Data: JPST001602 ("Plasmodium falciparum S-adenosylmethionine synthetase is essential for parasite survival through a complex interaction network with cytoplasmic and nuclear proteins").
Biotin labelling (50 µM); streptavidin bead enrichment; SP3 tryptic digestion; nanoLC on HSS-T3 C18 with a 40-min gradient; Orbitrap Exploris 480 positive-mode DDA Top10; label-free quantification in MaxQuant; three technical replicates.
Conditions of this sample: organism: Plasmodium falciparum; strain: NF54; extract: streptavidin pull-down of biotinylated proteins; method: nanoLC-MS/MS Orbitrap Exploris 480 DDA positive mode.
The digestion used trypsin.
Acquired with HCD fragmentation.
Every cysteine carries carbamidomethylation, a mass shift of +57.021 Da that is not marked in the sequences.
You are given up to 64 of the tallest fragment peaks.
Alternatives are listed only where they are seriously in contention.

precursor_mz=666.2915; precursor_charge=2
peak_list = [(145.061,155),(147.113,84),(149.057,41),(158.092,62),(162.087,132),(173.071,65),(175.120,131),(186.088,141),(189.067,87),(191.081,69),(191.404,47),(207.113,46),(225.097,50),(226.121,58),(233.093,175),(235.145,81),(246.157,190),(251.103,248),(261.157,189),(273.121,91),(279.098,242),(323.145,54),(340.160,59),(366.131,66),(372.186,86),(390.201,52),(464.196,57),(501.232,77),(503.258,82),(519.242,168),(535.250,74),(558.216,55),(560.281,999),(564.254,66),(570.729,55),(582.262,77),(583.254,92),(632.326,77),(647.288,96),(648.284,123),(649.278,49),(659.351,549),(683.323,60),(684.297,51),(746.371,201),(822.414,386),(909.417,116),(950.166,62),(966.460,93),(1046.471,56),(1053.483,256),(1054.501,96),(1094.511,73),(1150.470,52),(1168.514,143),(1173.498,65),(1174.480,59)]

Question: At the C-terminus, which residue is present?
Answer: K, that is, lysine.

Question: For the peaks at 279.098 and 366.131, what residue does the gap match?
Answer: That is a gap of 87.033, so it matches serine (S) (residue mass 87.032).

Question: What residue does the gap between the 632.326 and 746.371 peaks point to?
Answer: Taking the difference yields 114.045, in agreement with asparagine (N), residue mass 114.043.

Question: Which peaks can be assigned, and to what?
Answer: 147.113 y(1); 261.157 y(2); 390.201 y(3); 519.242 y(4); 632.326 y(5); 746.371 y(6); 966.460 y(8); 1053.483 y(9); 1168.514 y(10); 279.098 b(2); 366.131 b(3); 372.186 y(3)-H2O; 501.232 y(4)-H2O; 251.103 a(2)

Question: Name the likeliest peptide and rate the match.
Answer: YDSGYNLEENK [very high]

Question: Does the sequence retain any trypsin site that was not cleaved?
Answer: No missed sites.

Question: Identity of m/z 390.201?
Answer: That peak, m/z 390.201, is y(3): the last 3 residues (ENK), charge 1+.

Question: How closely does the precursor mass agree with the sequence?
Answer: The computed m/z is 666.2911; the error is therefore +0.5 ppm.